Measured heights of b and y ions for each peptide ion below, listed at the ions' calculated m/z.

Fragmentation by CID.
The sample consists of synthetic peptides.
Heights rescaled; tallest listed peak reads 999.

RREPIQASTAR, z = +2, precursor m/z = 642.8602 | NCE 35
253.1401 17 y5²⁺
313.2095 155 b2
505.2729 34 y5
555.8044 103 b10²⁺
564.8096 637 y10²⁺
633.3315 999 y6
843.4683 69 y8
972.5109 52 y9
1128.6119 52 y10

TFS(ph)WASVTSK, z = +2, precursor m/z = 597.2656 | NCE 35
234.1448 80 y2
249.1234 460 b2
335.1925 390 y3
389.7083 20 y7²⁺
416.1217 140 b3
434.2609 190 y4
473.2075 80 y8²⁺
521.2930 579 y5
546.7417 130 y9²⁺
592.3301 110 y6
602.2010 20 b4
673.2382 90 b5
760.2702 60 b6
778.4094 410 y7
859.3386 30 b7
945.4077 999 y8
960.3863 20 b8
1047.4183 30 b9

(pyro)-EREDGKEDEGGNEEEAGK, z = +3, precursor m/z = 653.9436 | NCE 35
199.0951 10 b3²⁺
204.1343 70 y2
268.1404 100 b2
275.1714 240 y3
331.6532 30 y6²⁺
349.1668 20 b6²⁺
388.6747 10 y7²⁺
397.1830 100 b3
404.2140 350 y4
413.6881 310 b7²⁺
471.2016 779 b8²⁺
512.2100 859 b4
533.2566 220 y5
535.7229 160 b9²⁺
564.2336 70 b10²⁺
569.2314 360 b5
592.7444 50 b11²⁺
632.2522 50 y12²⁺
662.2991 90 y6
696.2997 70 y13²⁺
697.3264 380 b6
714.2871 160 b13²⁺
724.8104 629 y14²⁺
776.3421 170 y7
778.8084 140 b14²⁺
782.3239 60 y15²⁺
826.3690 140 b7
833.3635 320 y8
843.3297 380 b15²⁺
846.8452 80 y16²⁺
878.8483 180 b16²⁺
890.3850 999 y9
907.3590 150 b17²⁺
924.8958 40 y17²⁺
941.3959 150 b8
1019.4276 390 y10
1070.4385 60 b9
1127.4600 20 b10
1134.4546 210 y11
1184.4814 20 b11
1263.4972 70 y12
1298.5244 10 b12

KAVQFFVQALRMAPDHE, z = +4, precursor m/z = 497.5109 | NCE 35
200.1394 11 b2
214.1368 11 b4²⁺
249.1032 42 y4²⁺
285.1194 147 y2
285.7974 21 y7³⁺
287.6710 32 b5²⁺
299.2078 42 b3
347.1712 273 y9³⁺
350.1420 74 y6²⁺
361.2052 252 b6²⁺
389.8574 189 y10³⁺
400.1463 21 y3
410.7394 347 b7²⁺
422.8802 326 y11³⁺
427.2664 147 b4
428.1925 74 y7²⁺
430.2557 158 b11³⁺
471.9030 252 y12³⁺
473.9358 42 b12³⁺
474.7687 116 b8²⁺
484.7346 179 y8²⁺
510.2873 63 b9²⁺
520.2531 589 y9²⁺
529.9658 11 b14³⁺
563.6119 21 y14³⁺
566.8293 21 b10²⁺
568.2361 21 y5
574.3348 368 b5
584.2824 999 y10²⁺
596.6348 21 y15³⁺
613.9944 42 b16³⁺
620.3138 32 y16³⁺
633.8166 789 y11²⁺
644.8799 305 b11²⁺
699.2767 53 y6
707.3508 358 y12²⁺
710.4001 599 b12²⁺
721.4032 358 b6
745.9186 53 b13²⁺
780.8850 95 y13²⁺
820.4716 84 b7

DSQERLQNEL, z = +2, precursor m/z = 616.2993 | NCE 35
261.1445 30 y2
375.1874 130 y3
460.1674 40 b4
486.2307 100 b8²⁺
503.2460 100 y4
515.2698 80 y8²⁺
550.7520 999 b9²⁺
558.7858 20 y9²⁺
729.3526 200 b6
772.4312 60 y6
857.4112 470 b7
901.4738 50 y7
971.4541 150 b8
1100.4967 20 b9

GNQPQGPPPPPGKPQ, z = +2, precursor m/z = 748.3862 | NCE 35
244.1292 300 y2
372.2242 20 y3
397.1830 80 b4
409.2320 20 y8²⁺
429.2456 30 y4
525.2416 20 b5
526.2984 140 y5
550.2984 140 y11²⁺
582.2631 10 b6
623.3511 290 y6
626.8253 40 b13²⁺
662.8541 60 y13²⁺
675.3517 160 b14²⁺
679.3158 160 b7
719.8755 70 y14²⁺
720.4039 310 y7
776.3686 110 b8
817.4567 529 y8
873.4213 170 b9
914.5094 30 y9
970.4741 170 b10
971.5309 110 y10
1067.5269 40 b11
1099.5895 470 y11
1124.5483 120 b12
1196.6422 10 y12
1252.6433 999 b13

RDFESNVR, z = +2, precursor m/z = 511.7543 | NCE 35
175.1190 413 y1
272.1353 413 b2
274.1874 103 y2
388.2303 34 y3
419.2037 138 b3
424.6985 34 b7²⁺
475.2623 999 y4
548.2463 861 b4
604.3049 172 y5
635.2784 138 b5
749.3213 723 b6
751.3734 964 y6
848.3897 620 b7
866.4003 551 y7

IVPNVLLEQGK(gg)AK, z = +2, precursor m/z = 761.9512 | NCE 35
424.2554 20 b4
460.2878 10 y3
517.3093 30 y4
523.3239 10 b5
636.4079 20 b6
645.3679 30 y5
655.8750 999 y11²⁺
705.4092 20 y12²⁺
749.4920 20 b7
774.4105 50 y6
887.4945 50 y7
1000.5786 50 y8
1006.5931 10 b9
1099.6470 10 y9
1310.7427 30 y11

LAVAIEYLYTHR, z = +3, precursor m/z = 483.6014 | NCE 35
185.1284 116 b2
284.1969 32 b3
288.6481 11 y4²⁺
355.2340 32 b4
413.2256 32 y3
426.7218 63 y6²⁺
468.3181 32 b5
491.2431 11 y7²⁺
547.7851 95 y8²⁺
576.2889 42 y4
583.3036 305 y9²⁺
632.8379 999 y10²⁺
668.3564 400 y11²⁺
689.3729 21 y5
760.4240 11 b7
852.4363 21 y6

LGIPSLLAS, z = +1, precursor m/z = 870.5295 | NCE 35
284.1969 20 b3
381.2496 20 b4
403.2551 10 y4
468.2816 140 b5
490.2871 20 y5
581.3657 290 b6
587.3399 120 y6
694.4498 529 b7
700.4240 60 y7
757.4454 180 y8
765.4869 999 b8